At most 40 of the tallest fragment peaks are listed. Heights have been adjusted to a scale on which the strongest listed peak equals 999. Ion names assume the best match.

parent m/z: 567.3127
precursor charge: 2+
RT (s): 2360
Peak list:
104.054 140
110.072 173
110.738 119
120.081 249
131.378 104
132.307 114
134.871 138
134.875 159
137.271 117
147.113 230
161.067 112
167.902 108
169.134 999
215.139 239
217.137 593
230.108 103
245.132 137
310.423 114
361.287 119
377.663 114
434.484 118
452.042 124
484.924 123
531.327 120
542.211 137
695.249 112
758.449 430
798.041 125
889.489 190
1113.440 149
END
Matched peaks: {"y1 +K": 147.113, "y4 +LRD": 531.327, "y6 +NL": 758.449, "y7 +M": 889.489, "b2 +LM": 245.132, "a2": 217.137, "immonium M": 104.054}
Potential peptides:
* LMMNLLRDK | 0.98
PTMs: none
Monoisotopic mass: 1132.6097 Da
Share of listed intensity explained: 32%
Bond coverage: 4 of 8
Precursor neutral mass: 1132.611 Da

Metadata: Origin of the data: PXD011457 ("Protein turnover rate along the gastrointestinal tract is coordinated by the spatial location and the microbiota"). The sample was sourced from Mus musculus. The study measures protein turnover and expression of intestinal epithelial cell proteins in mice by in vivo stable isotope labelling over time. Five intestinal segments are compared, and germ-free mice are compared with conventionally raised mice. Digestion enzyme: trypsin. The fragmentation method was HCD.